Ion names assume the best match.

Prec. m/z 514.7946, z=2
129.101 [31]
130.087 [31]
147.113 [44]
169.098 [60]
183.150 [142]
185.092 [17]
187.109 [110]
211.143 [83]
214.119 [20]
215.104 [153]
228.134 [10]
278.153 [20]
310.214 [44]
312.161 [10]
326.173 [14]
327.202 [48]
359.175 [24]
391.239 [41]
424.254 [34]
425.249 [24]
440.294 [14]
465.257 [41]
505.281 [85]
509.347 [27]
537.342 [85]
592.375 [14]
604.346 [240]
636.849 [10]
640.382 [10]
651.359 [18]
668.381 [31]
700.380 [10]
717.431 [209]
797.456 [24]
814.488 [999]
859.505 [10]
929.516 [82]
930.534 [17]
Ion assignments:
| m/z | ion |
|---|---|
| 814.488 | y7 |
| 604.346 | y5 |
| 717.431 | y6 |
| 215.104 | b2 |
| 183.150 | int. PL-CO |
| 187.109 | a2 |
| 537.342 | int. PLVNL |
| 505.281 | y4 |
| 211.143 | int. PL |
| 929.516 | y8 |
| 327.202 | int. LVN |
| 147.113 | y1 |
| 310.214 | int. PLV |
| 465.257 | y8++ |
| 391.239 | y3 |
| 424.254 | int. PLVN |
| 129.101 | y1-H2O |
| 130.087 | y1-NH3 |
| 668.381 | int. PLVNLM |
| 359.175 | int. NLM |
| 797.456 | y7-NH3 |
| 214.119 | int. VN |
| 278.153 | y2 |
| 326.173 | int. DPL |
| 228.134 | int. NL |
| 312.161 | b3 |
Ranking:
  VDPLVNLMK [0.99]
Precursor error: +1.0 ppm
Bonds covered: 8 of 8

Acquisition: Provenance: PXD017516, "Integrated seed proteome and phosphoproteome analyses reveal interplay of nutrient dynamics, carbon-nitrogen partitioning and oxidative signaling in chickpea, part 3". The biological material was derived from Cicer arietinum. Digestion of the proteins employed trypsin. MS/MS acquired on TripleTOF 6600.